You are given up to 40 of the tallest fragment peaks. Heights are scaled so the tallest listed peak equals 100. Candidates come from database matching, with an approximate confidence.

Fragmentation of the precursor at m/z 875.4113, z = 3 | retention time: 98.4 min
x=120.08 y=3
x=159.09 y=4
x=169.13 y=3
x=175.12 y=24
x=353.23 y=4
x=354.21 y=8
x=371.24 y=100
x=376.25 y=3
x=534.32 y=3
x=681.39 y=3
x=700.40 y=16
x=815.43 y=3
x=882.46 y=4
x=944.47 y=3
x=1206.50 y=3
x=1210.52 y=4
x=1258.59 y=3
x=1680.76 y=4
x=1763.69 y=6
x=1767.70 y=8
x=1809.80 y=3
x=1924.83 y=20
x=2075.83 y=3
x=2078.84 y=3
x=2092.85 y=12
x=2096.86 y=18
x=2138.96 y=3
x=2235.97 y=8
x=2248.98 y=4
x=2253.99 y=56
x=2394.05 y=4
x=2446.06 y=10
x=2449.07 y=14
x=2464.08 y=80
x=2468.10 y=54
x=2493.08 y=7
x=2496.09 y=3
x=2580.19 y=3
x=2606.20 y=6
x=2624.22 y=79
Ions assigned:
y1 +R	175.12
y3 +PV	371.24
y6 +LTD	700.40
y7 +D	815.43
y8 +E	944.47
y11 +NAE	1258.59
y19	2248.98
b1 +[TMTpro]-A	376.25
b3 +SA	534.32
b4 +F	681.39
b6 +NS	882.46
b12	1680.76
b13 +E	1809.80
b14 +D	1924.83
b16 +LT	2138.96
b17 +D	2253.99
y3-H2O	353.23
y3-NH3	354.21
b17-H2O	2235.97
parent	2624.22
imm. F	120.08
imm. W	159.09
Assignment: [TMTpro]-ASAFNSWFENAEEDLTDPVR with a sodium ion in place of a proton (+21.982 Da) (unlocalised)
Match confidence: 90%
Neutral mass: 2623.212 Da

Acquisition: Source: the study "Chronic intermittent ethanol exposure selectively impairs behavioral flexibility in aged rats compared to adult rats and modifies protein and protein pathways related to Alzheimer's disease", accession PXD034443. The sample was obtained from Rattus norvegicus. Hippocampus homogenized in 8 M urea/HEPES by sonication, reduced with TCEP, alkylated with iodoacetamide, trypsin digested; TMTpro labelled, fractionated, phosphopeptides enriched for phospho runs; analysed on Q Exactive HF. Conditions of this sample: material: hippocampus; time: aged (70 weeks old at start); tmt mix: ethanol gavage and water gavage rats; fraction: 21. Digested with trypsin. The spectra were recorded on Q Exactive HF.